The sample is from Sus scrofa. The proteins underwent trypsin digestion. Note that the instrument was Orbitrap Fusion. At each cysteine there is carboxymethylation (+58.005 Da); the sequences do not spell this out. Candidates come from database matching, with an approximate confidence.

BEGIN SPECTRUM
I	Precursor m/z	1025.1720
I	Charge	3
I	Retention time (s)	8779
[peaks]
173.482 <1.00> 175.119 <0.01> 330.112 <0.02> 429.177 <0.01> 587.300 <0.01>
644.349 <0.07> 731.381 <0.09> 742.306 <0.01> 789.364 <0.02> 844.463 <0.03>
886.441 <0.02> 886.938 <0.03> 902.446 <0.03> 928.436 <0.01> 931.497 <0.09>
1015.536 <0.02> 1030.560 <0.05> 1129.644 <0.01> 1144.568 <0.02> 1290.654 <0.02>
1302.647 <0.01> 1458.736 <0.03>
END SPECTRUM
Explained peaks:
- 175.119: y1 +R
- 644.349: y6
- 731.381: y7 +S
- 844.463: y8 +L
- 931.497: y9 +S
- 1030.560: y10 +V
- 1129.644: y11 +V
- 1290.654: y12 +C
- 1458.736: y14 +PA
- 886.441: y17++ +PDT
- 789.364: b8
- 902.446: b9 +L
- 1015.536: b10 +L
- 1144.568: b11 +E
- 1302.647: b13 +GT
- 928.436: y18-NH3++
- 330.112: internal PAC
- 429.177: internal PACV
- 886.938: y17++ isotope
Best candidate: MGVEAVMALLEGTPDTPACVVSLSGNQAVR
Confidence: 90%
PTMs: only the fixed ones; Molecular formula: C129H217N35O45S3; Theoretical neutral mass: 3072.4930 Da; Error: +0.4 ppm; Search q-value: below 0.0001; Precursor neutral mass: 3072.494 Da; Residues whose order the peaks leave open: M1-A8, G12-T13, P14-T16, P17-A18, G25-V29